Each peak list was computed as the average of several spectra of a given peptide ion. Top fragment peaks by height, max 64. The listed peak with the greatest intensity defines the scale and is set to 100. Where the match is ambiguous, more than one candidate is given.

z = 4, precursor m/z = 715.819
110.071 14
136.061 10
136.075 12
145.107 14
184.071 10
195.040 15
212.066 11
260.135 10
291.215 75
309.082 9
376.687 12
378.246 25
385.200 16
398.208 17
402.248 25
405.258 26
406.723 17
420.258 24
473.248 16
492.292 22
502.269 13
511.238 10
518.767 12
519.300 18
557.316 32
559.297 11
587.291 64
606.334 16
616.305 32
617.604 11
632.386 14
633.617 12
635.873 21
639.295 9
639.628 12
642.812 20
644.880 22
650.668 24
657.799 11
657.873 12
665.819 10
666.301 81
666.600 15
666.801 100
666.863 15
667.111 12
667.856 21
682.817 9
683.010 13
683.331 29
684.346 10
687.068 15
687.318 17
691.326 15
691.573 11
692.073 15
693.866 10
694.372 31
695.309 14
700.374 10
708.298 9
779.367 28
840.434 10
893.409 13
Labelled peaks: 291.215 [y(1) +K[iTRAQ4plex]], 420.258 [y(2) +E], 557.316 [y(3) +H], 694.372 [y(4) +H], 518.767 [y(7)²⁺ +DNI], 511.238 [y(11)³⁺], 260.135 [b(1) +[iTRAQ4plex]-D], 473.248 [b(3) +VN], 587.291 [b(4) +N], 700.374 [b(5) +I], 402.248 [y(2)-H2O], 642.812 [y(9)-NH3²⁺], 840.434 [b(7)-H3PO4], 559.297 [a(4)], 691.326 [precursor-H3PO4⁴⁺], 110.071 [imm. H], 136.075 [imm. Y], 145.107 [whole tag], 691.573 [precursor-H3PO4⁴⁺ 13C]
Peptide call: [iTRAQ4plex]-DVNNIS[Phospho]AYNNDDQHDNIHHEK[iTRAQ4plex], probability 0.95; [iTRAQ4plex]-DVNNISAY[Phospho]NNDDQHDNIHHEK[iTRAQ4plex], probability 0.05
Too few site-determining ions to place the modification firmly.
Modifications: an iTRAQ 4-plex tag on the N-terminus, phosphorylation on S6 and an iTRAQ 4-plex tag on K21
Formula: C110[13C]6H175N36[15N]2O45P
Calculated monoisotopic mass: 2859.2453 Da
Residues whose order the peaks leave open: V2-N3, S6-N10, D11-H14, D15-I17

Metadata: Species sampled: Plasmodium falciparum. Fragmented by HCD.